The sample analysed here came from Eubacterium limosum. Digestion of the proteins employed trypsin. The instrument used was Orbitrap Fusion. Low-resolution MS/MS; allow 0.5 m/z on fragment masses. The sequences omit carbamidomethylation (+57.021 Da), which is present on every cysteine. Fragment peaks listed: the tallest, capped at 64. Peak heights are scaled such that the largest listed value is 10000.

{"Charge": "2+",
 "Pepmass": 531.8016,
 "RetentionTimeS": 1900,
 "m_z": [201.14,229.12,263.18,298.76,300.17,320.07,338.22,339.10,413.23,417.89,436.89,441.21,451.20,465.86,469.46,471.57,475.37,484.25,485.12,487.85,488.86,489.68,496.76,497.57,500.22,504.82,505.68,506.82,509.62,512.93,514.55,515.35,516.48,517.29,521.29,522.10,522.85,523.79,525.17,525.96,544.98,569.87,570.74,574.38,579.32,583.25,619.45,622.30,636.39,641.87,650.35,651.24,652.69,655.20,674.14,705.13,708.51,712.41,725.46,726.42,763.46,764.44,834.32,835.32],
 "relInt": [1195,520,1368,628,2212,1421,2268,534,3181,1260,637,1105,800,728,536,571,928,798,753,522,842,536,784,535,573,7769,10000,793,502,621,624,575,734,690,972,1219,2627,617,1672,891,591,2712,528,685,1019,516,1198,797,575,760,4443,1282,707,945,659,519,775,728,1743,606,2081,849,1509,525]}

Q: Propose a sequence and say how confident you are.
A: DLAIAQLYR - almost certain

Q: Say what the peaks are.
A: y5 (650.35), b4 (413.23), p-H2O^2+ (522.85), y2 (338.22), b3 (300.17), y6 (763.46), b7 (725.46), y5 isotope (651.24), y7^2+ (417.89), a2 (201.14), y4 (579.32), y6 isotope (764.44), y3 (451.20), b5 (484.25), b7 isotope (726.42), b2 (229.12)

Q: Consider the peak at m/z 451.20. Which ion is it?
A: The peak at m/z 451.20 is y3: the last 3 residues (LYR), charge 1+.